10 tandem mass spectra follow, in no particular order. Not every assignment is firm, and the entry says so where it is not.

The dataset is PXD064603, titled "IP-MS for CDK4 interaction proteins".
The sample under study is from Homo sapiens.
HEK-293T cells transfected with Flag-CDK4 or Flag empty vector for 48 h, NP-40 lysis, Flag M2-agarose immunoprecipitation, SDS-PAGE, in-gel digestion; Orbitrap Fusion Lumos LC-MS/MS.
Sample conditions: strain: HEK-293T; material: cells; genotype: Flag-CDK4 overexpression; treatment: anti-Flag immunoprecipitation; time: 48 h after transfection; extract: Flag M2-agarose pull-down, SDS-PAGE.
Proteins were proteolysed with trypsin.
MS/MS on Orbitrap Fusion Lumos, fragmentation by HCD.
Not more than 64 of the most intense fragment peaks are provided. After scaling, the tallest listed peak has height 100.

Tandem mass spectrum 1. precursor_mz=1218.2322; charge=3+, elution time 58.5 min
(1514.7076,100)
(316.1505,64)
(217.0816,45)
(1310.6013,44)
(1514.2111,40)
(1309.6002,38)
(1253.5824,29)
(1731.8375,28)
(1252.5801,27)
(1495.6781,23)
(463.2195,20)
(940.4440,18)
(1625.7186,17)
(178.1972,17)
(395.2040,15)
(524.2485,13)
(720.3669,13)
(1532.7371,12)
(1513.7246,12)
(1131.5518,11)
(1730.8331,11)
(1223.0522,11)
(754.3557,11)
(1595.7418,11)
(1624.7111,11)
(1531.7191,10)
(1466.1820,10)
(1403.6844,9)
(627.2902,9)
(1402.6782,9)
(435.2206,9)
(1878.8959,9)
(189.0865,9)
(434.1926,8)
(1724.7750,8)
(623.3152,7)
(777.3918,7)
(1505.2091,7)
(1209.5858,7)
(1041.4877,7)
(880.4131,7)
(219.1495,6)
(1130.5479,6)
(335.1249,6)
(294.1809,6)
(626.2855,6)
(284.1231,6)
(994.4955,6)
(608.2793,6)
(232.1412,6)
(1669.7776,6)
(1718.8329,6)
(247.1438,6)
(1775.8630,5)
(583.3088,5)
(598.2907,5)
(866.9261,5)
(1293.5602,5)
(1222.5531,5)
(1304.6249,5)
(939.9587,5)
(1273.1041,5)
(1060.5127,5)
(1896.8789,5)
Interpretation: SEVFYPGETVVHGPGEATAVEWGPN[Deamidated]TWMVEYGR
Assignment confidence: medium
Annotation:
1514.7076 y28(2+) iso1
316.1505 b3
217.0816 b2
1310.6013 y11
1514.2111 y28(2+)
1253.5824 y10
463.2195 b4
940.4440 y7
1625.7186 y13
395.2040 y3
524.2485 y4
1223.0522 y22(2+)
754.3557 y6
1595.7418 y29(2+)
1403.6844 b13 iso1
627.2902 y10(2+)
1402.6782 b13
189.0865 a2
1724.7750 y14
623.3152 y5
1505.2091 y28-18(2+)
1041.4877 y8
219.1495 int(VF-28)
626.2855 b5
284.1231 int(PGE)
608.2793 b5-18
232.1412 y2
1718.8329 y31(2+)
247.1438 int(VF)
583.3088 int(PGETVV)
598.2907 a5
1293.5602 y11-17
1896.8789 y16

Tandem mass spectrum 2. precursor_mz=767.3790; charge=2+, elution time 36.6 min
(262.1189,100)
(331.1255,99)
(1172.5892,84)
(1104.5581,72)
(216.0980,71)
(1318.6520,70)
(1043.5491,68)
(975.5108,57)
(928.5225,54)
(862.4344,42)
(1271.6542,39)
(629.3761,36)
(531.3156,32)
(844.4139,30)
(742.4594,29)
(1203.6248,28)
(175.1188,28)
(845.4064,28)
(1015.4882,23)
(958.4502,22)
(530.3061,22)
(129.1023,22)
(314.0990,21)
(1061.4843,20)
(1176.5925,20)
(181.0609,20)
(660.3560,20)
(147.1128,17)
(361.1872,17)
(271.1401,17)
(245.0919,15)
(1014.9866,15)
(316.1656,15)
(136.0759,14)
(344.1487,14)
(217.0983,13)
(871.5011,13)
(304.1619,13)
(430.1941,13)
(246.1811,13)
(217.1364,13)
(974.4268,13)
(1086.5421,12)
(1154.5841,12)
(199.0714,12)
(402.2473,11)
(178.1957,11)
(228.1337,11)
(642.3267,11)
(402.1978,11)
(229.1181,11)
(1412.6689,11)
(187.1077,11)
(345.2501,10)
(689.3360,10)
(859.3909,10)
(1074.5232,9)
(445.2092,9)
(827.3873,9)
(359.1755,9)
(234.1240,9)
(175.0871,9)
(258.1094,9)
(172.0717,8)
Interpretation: SQDVELW[Oxidation]EGEVVK
Assignment confidence: fairly high
Mods: oxidation on W7 | Error: +4.9 ppm | Bond coverage: 10 of 12 | Order not shown by the fragments: S1-Q2, G9-E10
Annotation:
331.1255 b3
1104.5581 y9
216.0980 b2
1318.6520 y11
975.5108 y8
862.4344 y7
531.3156 y5
844.4139 y7-18
1203.6248 y10
845.4064 y7-17
129.1023 y1-18
314.0990 b3-17
660.3560 y6
147.1128 y1
316.1656 int(LW[Oxidation])
430.1941 b4
246.1811 y2
1086.5421 y9-18
199.0714 b2-17
402.1978 a4
229.1181 int(VE)
345.2501 y3
445.2092 int(ELW[Oxidation])

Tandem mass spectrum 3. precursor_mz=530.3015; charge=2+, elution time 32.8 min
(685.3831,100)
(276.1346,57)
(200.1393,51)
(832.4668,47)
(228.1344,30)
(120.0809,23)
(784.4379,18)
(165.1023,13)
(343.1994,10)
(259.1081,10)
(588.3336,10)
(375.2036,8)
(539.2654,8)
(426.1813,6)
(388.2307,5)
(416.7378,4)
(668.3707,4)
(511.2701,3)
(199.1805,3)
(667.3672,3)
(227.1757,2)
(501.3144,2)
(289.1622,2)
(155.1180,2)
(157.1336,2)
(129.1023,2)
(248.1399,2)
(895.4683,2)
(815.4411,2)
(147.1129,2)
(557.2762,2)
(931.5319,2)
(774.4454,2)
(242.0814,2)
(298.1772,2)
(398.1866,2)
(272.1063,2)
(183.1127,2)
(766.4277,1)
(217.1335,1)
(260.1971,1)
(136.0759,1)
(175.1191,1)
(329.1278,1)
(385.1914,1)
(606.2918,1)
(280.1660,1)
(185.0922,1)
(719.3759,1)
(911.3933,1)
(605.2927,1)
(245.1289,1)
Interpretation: QVLERLC[Propionamide]K
Assignment confidence: low
Annotation:
200.1393 a2
832.4668 y6
228.1344 b2
416.7378 y6(2+)
129.1023 y1-18
895.4683 b7-18
815.4411 y6-17
147.1129 y1
931.5319 y7
719.3759 y5

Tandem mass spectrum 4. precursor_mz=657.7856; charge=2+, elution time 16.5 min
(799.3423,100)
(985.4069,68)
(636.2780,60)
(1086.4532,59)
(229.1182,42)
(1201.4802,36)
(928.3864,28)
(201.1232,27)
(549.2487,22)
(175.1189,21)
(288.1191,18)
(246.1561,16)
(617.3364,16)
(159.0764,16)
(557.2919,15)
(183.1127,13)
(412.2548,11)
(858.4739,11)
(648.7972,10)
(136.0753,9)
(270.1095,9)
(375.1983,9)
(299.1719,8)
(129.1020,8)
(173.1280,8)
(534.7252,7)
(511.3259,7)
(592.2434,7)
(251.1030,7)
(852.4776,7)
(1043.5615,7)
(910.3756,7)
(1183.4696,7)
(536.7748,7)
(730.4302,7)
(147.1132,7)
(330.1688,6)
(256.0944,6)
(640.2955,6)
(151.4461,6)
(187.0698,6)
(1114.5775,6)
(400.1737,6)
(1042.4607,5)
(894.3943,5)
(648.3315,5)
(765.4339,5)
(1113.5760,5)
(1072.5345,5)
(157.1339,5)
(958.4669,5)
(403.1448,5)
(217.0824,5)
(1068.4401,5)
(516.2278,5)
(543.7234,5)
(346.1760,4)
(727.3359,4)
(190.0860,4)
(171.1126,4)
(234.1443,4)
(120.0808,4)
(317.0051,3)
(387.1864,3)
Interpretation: LDTGEYSC[Propionamide]EAR
Assignment confidence: fairly high
Mods: propionamide on C8 | Error: +0.7 ppm | Bond coverage: 10 of 10 | Order not shown by the fragments: none
Annotation:
799.3423 y6
985.4069 y8
636.2780 y5
1086.4532 y9
229.1182 b2
1201.4802 y10
928.3864 y7
201.1232 a2
549.2487 y4
175.1189 y1
288.1191 int(TGE)
246.1561 y2
159.0764 int(TG)
136.0753 imm Y
270.1095 int(TGE-18)
375.1983 y3
534.7252 y9-18(2+)
592.2434 y10-18(2+)
251.1030 int(YS)
910.3756 y7-18
1183.4696 y10-18
330.1688 b3
187.0698 int(GE)
400.1737 y6(2+)
403.1448 int(DTGE)
217.0824 int(DT)
1068.4401 y9-18
516.2278 b5
543.7234 y9(2+)
387.1864 b4

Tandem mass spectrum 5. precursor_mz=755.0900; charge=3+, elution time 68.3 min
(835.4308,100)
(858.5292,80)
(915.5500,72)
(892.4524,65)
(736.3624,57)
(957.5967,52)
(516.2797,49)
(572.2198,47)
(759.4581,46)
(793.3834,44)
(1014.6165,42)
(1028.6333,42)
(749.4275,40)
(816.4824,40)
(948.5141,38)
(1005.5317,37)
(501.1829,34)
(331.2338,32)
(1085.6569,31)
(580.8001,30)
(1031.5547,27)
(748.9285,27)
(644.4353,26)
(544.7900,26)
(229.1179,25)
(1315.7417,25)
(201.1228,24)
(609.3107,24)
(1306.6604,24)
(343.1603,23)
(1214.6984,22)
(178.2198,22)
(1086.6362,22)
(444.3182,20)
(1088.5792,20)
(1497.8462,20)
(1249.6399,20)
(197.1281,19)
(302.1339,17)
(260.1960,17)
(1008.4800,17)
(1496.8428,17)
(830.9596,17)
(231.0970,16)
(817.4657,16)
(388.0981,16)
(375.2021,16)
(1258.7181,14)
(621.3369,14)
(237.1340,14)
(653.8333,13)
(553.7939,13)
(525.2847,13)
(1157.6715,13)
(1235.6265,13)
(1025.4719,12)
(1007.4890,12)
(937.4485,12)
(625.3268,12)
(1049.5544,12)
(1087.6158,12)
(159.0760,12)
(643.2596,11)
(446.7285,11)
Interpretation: VHAELADVLTE[Carbamidomethyl]AVVDSILAIK
Assignment confidence: low
Not ruled out: VHAELAD[Carbamidomethyl]VLTEAVVDSILAIK (very low)
The fragments leave the site open.
Annotation under the best match:
835.4308 b8
858.5292 y8
736.3624 b7
957.5967 y9
516.2797 b10-18(2+)
759.4581 y7
1028.6333 y10
948.5141 b9
331.2338 y3
1031.5547 b10-18
644.4353 y6
1315.7417 y12
201.1228 int(SI)
609.3107 b11-18(2+)
1306.6604 b12
1214.6984 y11
444.3182 y4
302.1339 int(VDS)
260.1960 y2
621.3369 b6
237.1340 b2
653.8333 b12(2+)
525.2847 b10(2+)
1235.6265 b11
1049.5544 b10

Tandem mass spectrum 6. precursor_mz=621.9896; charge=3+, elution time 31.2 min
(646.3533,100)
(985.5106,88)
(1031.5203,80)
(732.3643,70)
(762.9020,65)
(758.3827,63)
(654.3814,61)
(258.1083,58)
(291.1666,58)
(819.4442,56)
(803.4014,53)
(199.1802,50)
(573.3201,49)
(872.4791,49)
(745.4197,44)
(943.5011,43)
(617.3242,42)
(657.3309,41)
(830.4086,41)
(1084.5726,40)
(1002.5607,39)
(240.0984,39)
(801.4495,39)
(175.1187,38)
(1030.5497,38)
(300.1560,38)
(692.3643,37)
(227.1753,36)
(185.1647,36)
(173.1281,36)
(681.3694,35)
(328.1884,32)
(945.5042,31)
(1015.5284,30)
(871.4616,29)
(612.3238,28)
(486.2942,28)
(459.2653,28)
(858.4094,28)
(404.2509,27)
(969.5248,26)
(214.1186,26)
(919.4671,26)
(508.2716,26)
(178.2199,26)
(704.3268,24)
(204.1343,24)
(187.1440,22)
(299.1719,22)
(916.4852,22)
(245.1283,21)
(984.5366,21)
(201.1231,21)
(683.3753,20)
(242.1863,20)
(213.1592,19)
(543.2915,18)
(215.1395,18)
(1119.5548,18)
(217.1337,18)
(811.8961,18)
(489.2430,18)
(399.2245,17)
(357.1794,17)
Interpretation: LKPFLGSSDC[Propionamide]VNQISGK
Assignment confidence: low
Annotation:
646.3533 y6
291.1666 y3
745.4197 y7
945.5042 b9
404.2509 y4
919.4671 y8
204.1343 y2
242.1863 b2
1119.5548 b10
811.8961 y15(2+)

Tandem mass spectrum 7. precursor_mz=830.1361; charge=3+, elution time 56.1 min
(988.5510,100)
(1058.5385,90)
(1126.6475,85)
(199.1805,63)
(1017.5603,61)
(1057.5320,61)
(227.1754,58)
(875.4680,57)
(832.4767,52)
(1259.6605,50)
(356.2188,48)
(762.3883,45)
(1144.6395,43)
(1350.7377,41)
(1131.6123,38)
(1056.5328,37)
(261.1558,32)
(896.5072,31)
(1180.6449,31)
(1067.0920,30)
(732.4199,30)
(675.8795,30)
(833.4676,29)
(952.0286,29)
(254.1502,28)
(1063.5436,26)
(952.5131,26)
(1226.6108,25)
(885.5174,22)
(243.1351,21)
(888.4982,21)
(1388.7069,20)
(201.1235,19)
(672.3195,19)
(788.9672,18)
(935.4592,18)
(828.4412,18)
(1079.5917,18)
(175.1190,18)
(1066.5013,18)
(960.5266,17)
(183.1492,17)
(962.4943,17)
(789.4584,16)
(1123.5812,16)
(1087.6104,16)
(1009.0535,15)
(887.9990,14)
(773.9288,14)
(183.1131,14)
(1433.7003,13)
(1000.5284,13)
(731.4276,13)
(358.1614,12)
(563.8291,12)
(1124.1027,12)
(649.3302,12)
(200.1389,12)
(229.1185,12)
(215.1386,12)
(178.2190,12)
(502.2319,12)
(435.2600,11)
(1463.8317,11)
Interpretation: LLEVNQQSLLGLTH[Carbamidomethyl]GEAVQLLR
Assignment confidence: medium
Not ruled out: LLEVNQQSLLGLTHGE[Carbamidomethyl]AVQLLR (very low)
The fragments leave the site open.
Annotation under the best match:
199.1805 a2
1017.5603 y18(2+)
227.1754 b2
832.4767 y15(2+)
356.2188 b3
1350.7377 y12
1131.6123 y20(2+)
896.5072 y16(2+)
1180.6449 y10
1067.0920 y19(2+)
732.4199 y13(2+)
675.8795 y12(2+)
952.0286 y17-17(2+)
885.5174 y8
888.4982 y16-17(2+) iso1
788.9672 y14(2+)
1079.5917 y9
175.1190 y1
960.5266 y17(2+)
1009.0535 y18-17(2+)
887.9990 y16-17(2+)
1463.8317 y13

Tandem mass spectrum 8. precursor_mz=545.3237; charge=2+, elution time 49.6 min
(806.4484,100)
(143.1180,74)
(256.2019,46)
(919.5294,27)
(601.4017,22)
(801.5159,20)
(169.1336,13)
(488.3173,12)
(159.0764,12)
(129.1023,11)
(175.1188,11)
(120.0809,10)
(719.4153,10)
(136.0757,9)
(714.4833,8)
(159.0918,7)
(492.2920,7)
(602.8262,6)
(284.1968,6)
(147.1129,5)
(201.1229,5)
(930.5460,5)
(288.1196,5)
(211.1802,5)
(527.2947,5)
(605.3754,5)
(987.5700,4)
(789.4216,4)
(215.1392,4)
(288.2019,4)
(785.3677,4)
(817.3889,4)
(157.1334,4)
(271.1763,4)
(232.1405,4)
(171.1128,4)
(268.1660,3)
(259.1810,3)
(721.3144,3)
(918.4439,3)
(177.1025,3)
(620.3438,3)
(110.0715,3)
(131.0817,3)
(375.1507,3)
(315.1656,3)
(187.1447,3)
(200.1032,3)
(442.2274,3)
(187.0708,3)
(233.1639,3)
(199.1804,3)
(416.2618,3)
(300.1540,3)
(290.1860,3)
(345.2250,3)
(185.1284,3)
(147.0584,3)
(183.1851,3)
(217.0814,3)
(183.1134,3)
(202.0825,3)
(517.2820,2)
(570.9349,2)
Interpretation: [Carbamidomethyl]-IISNLFLGR
Assignment confidence: fairly high
Mods: carbamidomethylation on the N-terminus | Error: -1.3 ppm | Bond coverage: 8 of 8 | Order not shown by the fragments: none
Annotation:
806.4484 y7
143.1180 a1
256.2019 a2
919.5294 y8
175.1188 y1
120.0809 imm F
719.4153 y6
492.2920 y4
284.1968 b2
201.1229 int(IS)
605.3754 y5
789.4216 y7-17
232.1405 y2
171.1128 b1
315.1656 int(ISN)
345.2250 y3
183.1134 int(IS-18)
202.0825 int(SN)

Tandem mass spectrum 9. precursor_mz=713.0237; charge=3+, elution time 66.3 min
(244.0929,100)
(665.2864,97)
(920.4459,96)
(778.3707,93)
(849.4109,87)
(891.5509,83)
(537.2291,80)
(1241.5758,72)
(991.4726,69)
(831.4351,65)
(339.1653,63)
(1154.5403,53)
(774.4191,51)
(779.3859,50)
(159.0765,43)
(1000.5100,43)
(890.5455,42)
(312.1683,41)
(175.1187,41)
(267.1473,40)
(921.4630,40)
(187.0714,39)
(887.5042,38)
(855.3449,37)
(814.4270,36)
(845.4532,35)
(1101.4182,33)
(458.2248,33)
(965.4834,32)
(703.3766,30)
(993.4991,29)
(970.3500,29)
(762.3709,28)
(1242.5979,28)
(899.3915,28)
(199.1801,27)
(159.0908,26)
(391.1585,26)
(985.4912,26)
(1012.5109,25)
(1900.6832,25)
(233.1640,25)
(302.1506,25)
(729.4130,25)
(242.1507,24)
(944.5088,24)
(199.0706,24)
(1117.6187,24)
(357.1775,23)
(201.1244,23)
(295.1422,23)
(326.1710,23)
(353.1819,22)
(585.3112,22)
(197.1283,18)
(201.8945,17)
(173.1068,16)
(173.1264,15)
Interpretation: DAGLTPDLLSYAAALQC[Propionamide]MGR
Assignment confidence: low
Annotation:
244.0929 b3
665.2864 y5
920.4459 y8
778.3707 y6
849.4109 y7
537.2291 y4
1241.5758 y11
991.4726 y9
339.1653 b4-18
1154.5403 y10
159.0765 a2
175.1187 y1
187.0714 b2
458.2248 b5
242.1507 int(LQ)
357.1775 b4
201.1244 int(LS)
326.1710 int(PDL)

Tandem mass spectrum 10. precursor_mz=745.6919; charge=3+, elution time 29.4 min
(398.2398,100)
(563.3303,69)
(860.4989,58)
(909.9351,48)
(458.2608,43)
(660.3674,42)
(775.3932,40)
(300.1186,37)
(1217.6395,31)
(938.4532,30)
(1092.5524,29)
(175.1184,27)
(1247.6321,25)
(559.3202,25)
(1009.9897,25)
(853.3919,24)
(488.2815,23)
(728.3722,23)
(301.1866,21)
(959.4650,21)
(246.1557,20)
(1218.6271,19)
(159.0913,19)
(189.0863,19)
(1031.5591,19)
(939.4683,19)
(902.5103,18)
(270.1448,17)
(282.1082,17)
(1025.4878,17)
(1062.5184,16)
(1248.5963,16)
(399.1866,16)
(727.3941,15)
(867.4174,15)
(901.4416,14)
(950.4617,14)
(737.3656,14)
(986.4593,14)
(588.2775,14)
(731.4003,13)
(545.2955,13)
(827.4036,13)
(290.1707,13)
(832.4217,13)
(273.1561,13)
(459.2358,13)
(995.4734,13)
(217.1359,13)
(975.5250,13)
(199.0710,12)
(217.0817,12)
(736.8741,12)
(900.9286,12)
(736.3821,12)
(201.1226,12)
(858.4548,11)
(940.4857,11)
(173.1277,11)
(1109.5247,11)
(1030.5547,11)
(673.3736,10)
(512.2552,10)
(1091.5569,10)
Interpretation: DTTVISH[Carbamidomethyl]SPNTSYDTALEAR
Assignment confidence: medium
Annotation:
909.9351 y16(2+)
660.3674 y6
775.3932 y7
300.1186 b3-18
938.4532 y8
175.1184 y1
559.3202 y5
1009.9897 y18(2+)
853.3919 y15(2+)
488.2815 y4
959.4650 y17(2+)
246.1557 y2
189.0863 a2
1025.4878 y9
399.1866 b4-18
950.4617 y17-18(2+)
995.4734 b9
199.0710 b2-18
217.0817 b2
900.9286 y16-18(2+)
1109.5247 b10